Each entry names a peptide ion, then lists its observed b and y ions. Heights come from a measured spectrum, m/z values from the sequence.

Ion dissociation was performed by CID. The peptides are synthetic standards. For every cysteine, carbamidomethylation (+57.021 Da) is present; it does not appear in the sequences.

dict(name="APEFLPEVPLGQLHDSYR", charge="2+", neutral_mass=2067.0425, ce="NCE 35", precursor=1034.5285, ions=[(298.140, 1, "b3"), (338.182, 1, "y2"), (425.214, 8, "y3"), (445.208, 4, "b4"), (540.241, 9, "y4"), (544.778, 6, "y9²⁺"), (558.292, 18, "b5"), (593.304, 5, "y10²⁺"), (655.345, 4, "b6"), (677.300, 10, "y5"), (707.360, 2, "y12²⁺"), (755.886, 22, "y13²⁺"), (764.912, 6, "b14²⁺"), (784.388, 5, "b7"), (790.384, 8, "y6"), (812.428, 11, "y14²⁺"), (822.425, 5, "b15²⁺"), (883.456, 36, "b8"), (885.962, 9, "y15²⁺"), (918.443, 8, "y7"), (947.473, 3, "b17²⁺"), (950.484, 10, "y16²⁺"), (975.464, 16, "y8"), (980.509, 25, "b9"), (999.010, 13, "y17²⁺"), (1088.548, 4, "y9"), (1093.593, 3, "b10"), (1150.614, 4, "b11"), (1185.601, 89, "y10"), (1278.673, 1, "b12"), (1284.670, 17, "y11"), (1391.757, 5, "b13"), (1413.712, 5, "y12"), (1510.765, 100, "y13"), (1528.816, 3, "b14"), (1623.849, 3, "y14"), (1643.843, 5, "b15"), (1730.875, 1, "b16"), (1770.917, 1, "y15"), (1893.938, 3, "b17"), (1899.960, 1, "y16")])

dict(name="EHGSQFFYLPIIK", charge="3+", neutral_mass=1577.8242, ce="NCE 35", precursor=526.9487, ions=[(187.144, 1, "y3²⁺"), (235.670, 1, "y4²⁺"), (260.197, 1, "y2"), (267.109, 2, "b2"), (270.114, 1, "b5²⁺"), (292.213, 2, "y5²⁺"), (324.130, 1, "b3"), (343.648, 12, "b6²⁺"), (373.744, 17, "y6²⁺"), (411.162, 1, "b4"), (417.182, 70, "b7²⁺"), (447.278, 28, "y7²⁺"), (470.334, 23, "y4"), (498.714, 35, "b8²⁺"), (539.221, 6, "b5"), (555.256, 15, "b9²⁺"), (583.418, 30, "y5"), (603.783, 1, "b10²⁺"), (628.358, 1, "y10²⁺"), (656.869, 1, "y11²⁺"), (660.325, 5, "b11²⁺"), (686.289, 29, "b6"), (716.867, 11, "b12²⁺"), (725.398, 1, "y12²⁺"), (746.481, 100, "y6"), (833.358, 9, "b7"), (893.549, 17, "y7"), (996.421, 3, "b8"), (1040.618, 1, "y8"), (1109.505, 1, "b9")])

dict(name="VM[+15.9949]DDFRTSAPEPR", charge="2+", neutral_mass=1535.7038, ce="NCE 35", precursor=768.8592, ions=[(247.111, 1, "b2"), (272.172, 52, "y2"), (362.138, 1, "b3"), (379.196, 1, "y7²⁺"), (390.671, 1, "b6²⁺"), (457.246, 5, "y8²⁺"), (477.165, 2, "b4"), (498.267, 7, "y4"), (520.229, 1, "b9²⁺"), (530.780, 100, "y9²⁺"), (569.304, 5, "y5"), (588.294, 39, "y10²⁺"), (624.233, 1, "b5"), (633.277, 1, "b11²⁺"), (645.807, 7, "y11²⁺"), (656.336, 6, "y6"), (719.325, 3, "y12²⁺"), (757.384, 9, "y7"), (780.334, 3, "b6"), (881.382, 2, "b7"), (913.485, 1, "y8"), (968.414, 1, "b8"), (1039.451, 5, "b9"), (1060.553, 1, "y9"), (1136.504, 1, "b10"), (1175.580, 1, "y10"), (1265.547, 63, "b11"), (1290.607, 1, "y11"), (1362.599, 1, "b12")])

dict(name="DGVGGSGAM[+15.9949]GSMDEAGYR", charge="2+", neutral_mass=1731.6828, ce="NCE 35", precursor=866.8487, ions=[(272.124, 1, "b3"), (329.146, 1, "b4"), (338.182, 6, "y2"), (386.167, 2, "b5"), (395.204, 23, "y3"), (466.241, 21, "y4"), (473.199, 4, "b6"), (530.221, 2, "b7"), (566.724, 3, "y10²⁺"), (595.283, 20, "y5"), (601.258, 6, "b8"), (602.242, 3, "y11²⁺"), (630.753, 2, "y12²⁺"), (674.269, 7, "y13²⁺"), (702.780, 16, "y14²⁺"), (710.310, 26, "y6"), (731.290, 100, "y15²⁺"), (748.293, 10, "b9"), (780.825, 19, "y16²⁺"), (805.315, 3, "b10"), (809.335, 12, "y17²⁺"), (841.351, 21, "y7"), (892.346, 4, "b11"), (928.383, 14, "y8"), (985.404, 57, "y9"), (1023.387, 5, "b12"), (1132.440, 44, "y10"), (1138.414, 11, "b13"), (1203.477, 15, "y11"), (1260.498, 39, "y12"), (1267.457, 9, "b14"), (1338.494, 11, "b15"), (1347.530, 13, "y13"), (1395.515, 3, "b16"), (1404.552, 8, "y14"), (1461.573, 13, "y15"), (1558.578, 6, "b17"), (1560.642, 1, "y16")])

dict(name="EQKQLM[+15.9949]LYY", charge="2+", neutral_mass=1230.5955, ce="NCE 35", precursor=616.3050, ions=[(182.081, 11, "y1"), (257.635, 1, "b4²⁺"), (258.108, 3, "b2"), (314.177, 1, "b5²⁺"), (345.145, 40, "y2"), (386.203, 1, "b3"), (387.694, 1, "b6²⁺"), (444.236, 6, "b7²⁺"), (458.229, 17, "y3"), (487.754, 1, "y7²⁺"), (514.262, 3, "b4"), (525.768, 100, "b8²⁺"), (551.784, 2, "y8²⁺"), (605.264, 11, "y4"), (627.346, 2, "b5"), (718.348, 5, "y5"), (774.381, 9, "b6"), (846.407, 4, "y6"), (887.466, 15, "b7"), (974.502, 11, "y7"), (1050.529, 8, "b8")])

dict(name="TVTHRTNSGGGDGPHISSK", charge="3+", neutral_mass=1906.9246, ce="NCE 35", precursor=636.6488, ions=[(201.123, 4, "b2"), (234.145, 1, "y2"), (286.164, 1, "y5²⁺"), (298.169, 1, "b5²⁺"), (302.171, 1, "b3"), (321.177, 10, "y3"), (334.690, 1, "y6²⁺"), (363.201, 12, "y7²⁺"), (405.714, 2, "b7²⁺"), (420.714, 2, "y8²⁺"), (434.261, 6, "y4"), (439.230, 1, "b4"), (449.225, 5, "y9²⁺"), (449.230, 5, "b8²⁺"), (477.736, 5, "y10²⁺"), (477.741, 5, "b9²⁺"), (506.246, 8, "y11²⁺"), (506.252, 8, "b10²⁺"), (534.763, 3, "b11²⁺"), (549.762, 3, "y12²⁺"), (571.320, 4, "y5"), (592.276, 14, "b12²⁺"), (595.331, 4, "b5"), (606.784, 3, "y13²⁺"), (620.787, 6, "b13²⁺"), (657.308, 1, "y14²⁺"), (668.373, 3, "y6"), (669.313, 2, "b14²⁺"), (696.379, 1, "b6"), (725.394, 19, "y7"), (735.358, 9, "y15²⁺"), (737.843, 16, "b15²⁺"), (794.385, 18, "b16²⁺"), (803.888, 22, "y16²⁺"), (810.422, 1, "b7"), (837.901, 5, "b17²⁺"), (840.421, 3, "y8"), (854.411, 100, "y17²⁺"), (897.442, 5, "y9"), (897.454, 5, "b8"), (903.946, 1, "y18²⁺"), (954.464, 4, "y10"), (954.475, 4, "b9"), (1011.485, 4, "y11"), (1011.497, 4, "b10"), (1068.518, 1, "b11"), (1098.517, 2, "y12"), (1183.545, 5, "b12"), (1212.560, 1, "y13"), (1240.567, 1, "b13"), (1313.608, 1, "y14")])

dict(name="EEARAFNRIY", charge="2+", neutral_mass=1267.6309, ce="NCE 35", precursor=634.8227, ions=[(182.081, 1, "y1"), (259.092, 1, "b2"), (279.138, 1, "b5²⁺"), (295.165, 1, "y2"), (330.130, 1, "b3"), (392.211, 1, "y6²⁺"), (451.266, 2, "y3"), (470.262, 2, "y7²⁺"), (486.231, 2, "b4"), (487.744, 27, "b8²⁺"), (505.780, 100, "y8²⁺"), (544.286, 14, "b9²⁺"), (557.268, 1, "b5"), (565.309, 3, "y4"), (570.301, 20, "y9²⁺"), (704.336, 1, "b6"), (712.378, 4, "y5"), (783.415, 10, "y6"), (818.379, 1, "b7"), (939.516, 2, "y7"), (974.480, 1, "b8"), (1010.553, 1, "y8"), (1087.564, 1, "b9"), (1139.596, 1, "y9")])

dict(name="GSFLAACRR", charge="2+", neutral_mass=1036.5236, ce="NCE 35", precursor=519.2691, ions=[(175.119, 39, "y1"), (281.648, 8, "y4²⁺"), (292.129, 52, "b3"), (317.166, 26, "y5²⁺"), (331.220, 11, "y2"), (373.708, 25, "y6²⁺"), (405.213, 37, "b4"), (432.213, 5, "b8²⁺"), (447.242, 37, "y7²⁺"), (476.250, 23, "b5"), (491.251, 34, "y3"), (547.287, 11, "b6"), (562.288, 28, "y4"), (633.325, 33, "y5"), (707.318, 3, "b7"), (746.409, 11, "y6"), (863.419, 100, "b8"), (893.477, 2, "y7")])

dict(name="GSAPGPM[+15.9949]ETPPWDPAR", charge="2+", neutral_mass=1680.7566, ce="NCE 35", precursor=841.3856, ions=[(246.156, 1, "y2"), (313.151, 1, "b4"), (343.209, 9, "y3"), (370.172, 1, "b5"), (458.236, 1, "y4"), (467.225, 1, "b6"), (470.238, 1, "y8²⁺"), (608.277, 1, "y10²⁺"), (614.260, 1, "b7"), (644.315, 1, "y5"), (656.803, 3, "y11²⁺"), (685.314, 1, "y12²⁺"), (733.840, 100, "y13²⁺"), (741.368, 1, "y6"), (743.303, 1, "b8"), (769.359, 11, "y14²⁺"), (812.875, 1, "y15²⁺"), (838.421, 1, "y7"), (939.468, 2, "y8"), (941.403, 1, "b10"), (1038.456, 1, "b11"), (1068.511, 1, "y9"), (1215.546, 1, "y10"), (1224.535, 1, "b12"), (1312.599, 1, "y11"), (1339.562, 5, "b13"), (1369.620, 1, "y12"), (1436.615, 1, "b14"), (1466.673, 1, "y13"), (1507.652, 1, "b15")])

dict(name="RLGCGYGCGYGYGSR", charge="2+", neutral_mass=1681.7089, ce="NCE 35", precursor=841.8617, ions=[(262.151, 3, "y2"), (270.192, 7, "b2"), (319.172, 11, "y3"), (327.214, 4, "b3"), (380.175, 2, "y7²⁺"), (382.679, 3, "b7²⁺"), (460.190, 6, "y8²⁺"), (462.694, 3, "b8²⁺"), (482.236, 18, "y4"), (487.245, 16, "b4"), (488.701, 4, "y9²⁺"), (491.205, 2, "b9²⁺"), (539.257, 27, "y5"), (544.266, 19, "b5"), (570.232, 4, "y10²⁺"), (601.247, 6, "b11²⁺"), (678.758, 8, "y12²⁺"), (682.779, 5, "b12²⁺"), (702.321, 30, "y6"), (707.269, 44, "y13²⁺"), (707.329, 44, "b6"), (711.290, 10, "b13²⁺"), (754.806, 4, "b14²⁺"), (759.342, 53, "y7"), (764.351, 43, "b7"), (919.373, 18, "y8"), (924.381, 38, "b8"), (976.394, 56, "y9"), (981.403, 46, "b9"), (1139.458, 20, "y10"), (1144.466, 100, "b10"), (1196.479, 54, "y11"), (1201.488, 75, "b11"), (1356.510, 14, "y12"), (1364.551, 70, "b12"), (1413.531, 70, "y13"), (1421.573, 31, "b13"), (1508.604, 45, "b14"), (1526.615, 74, "y14")])

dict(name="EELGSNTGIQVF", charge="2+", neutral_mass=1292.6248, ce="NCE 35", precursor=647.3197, ions=[(259.092, 8, "b2"), (265.155, 47, "y2"), (372.177, 17, "b3"), (393.213, 87, "y3"), (429.198, 8, "b4"), (506.297, 26, "y4"), (516.230, 32, "b5"), (563.319, 29, "y5"), (630.273, 46, "b6"), (664.366, 28, "y6"), (731.321, 38, "b7"), (778.409, 37, "y7"), (788.342, 8, "b8"), (865.441, 12, "y8"), (901.426, 83, "b9"), (922.463, 24, "y9"), (1029.485, 86, "b10"), (1035.547, 4, "y10"), (1128.553, 100, "b11"), (1164.589, 2, "y11")])

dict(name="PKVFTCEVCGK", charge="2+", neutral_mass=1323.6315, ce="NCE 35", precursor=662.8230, ions=[(204.134, 3, "y2"), (226.155, 25, "b2"), (287.173, 1, "b5²⁺"), (325.223, 28, "b3"), (364.165, 17, "y3"), (367.189, 1, "b6²⁺"), (427.181, 1, "y7²⁺"), (463.233, 14, "y4"), (472.292, 16, "b4"), (550.249, 2, "y9²⁺"), (573.340, 12, "b5"), (589.770, 18, "b10²⁺"), (592.276, 12, "y5"), (614.297, 41, "y10²⁺"), (733.370, 6, "b6"), (752.307, 24, "y6"), (853.354, 40, "y7"), (862.413, 11, "b7"), (961.481, 22, "b8"), (1000.423, 92, "y8"), (1099.491, 100, "y9"), (1121.512, 10, "b9"), (1178.533, 40, "b10"), (1227.586, 1, "y10")])

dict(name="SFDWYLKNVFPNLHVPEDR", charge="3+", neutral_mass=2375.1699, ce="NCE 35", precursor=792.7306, ions=[(235.108, 2, "b2"), (290.146, 24, "y2"), (308.158, 3, "y5²⁺"), (350.135, 12, "b3"), (376.688, 12, "y6²⁺"), (419.188, 6, "y3"), (433.230, 11, "y7²⁺"), (490.251, 9, "y8²⁺"), (516.241, 100, "y4"), (527.753, 5, "b8²⁺"), (536.214, 10, "b4"), (538.778, 78, "y9²⁺"), (577.287, 12, "b9²⁺"), (612.312, 39, "y10²⁺"), (615.310, 57, "y5"), (650.822, 9, "b10²⁺"), (699.277, 15, "b5"), (699.348, 15, "b11²⁺"), (718.868, 31, "y12²⁺"), (752.369, 60, "y6"), (756.370, 19, "b12²⁺"), (782.915, 12, "y13²⁺"), (812.361, 15, "b6"), (839.457, 45, "y14²⁺"), (865.453, 12, "y7"), (881.441, 61, "b14²⁺"), (920.989, 46, "y15²⁺"), (930.975, 72, "b15²⁺"), (940.456, 7, "b7"), (979.496, 13, "y8"), (979.502, 13, "b16²⁺"), (1014.029, 17, "y16²⁺"), (1044.023, 50, "b17²⁺"), (1054.499, 15, "b8"), (1071.542, 29, "y17²⁺"), (1076.548, 64, "y9"), (1101.536, 51, "b18²⁺"), (1153.568, 24, "b9"), (1223.617, 11, "y10"), (1300.636, 43, "b10"), (1322.685, 4, "y11"), (1436.728, 3, "y12"), (1511.732, 5, "b12"), (1624.816, 7, "b13"), (1761.875, 1, "b14")])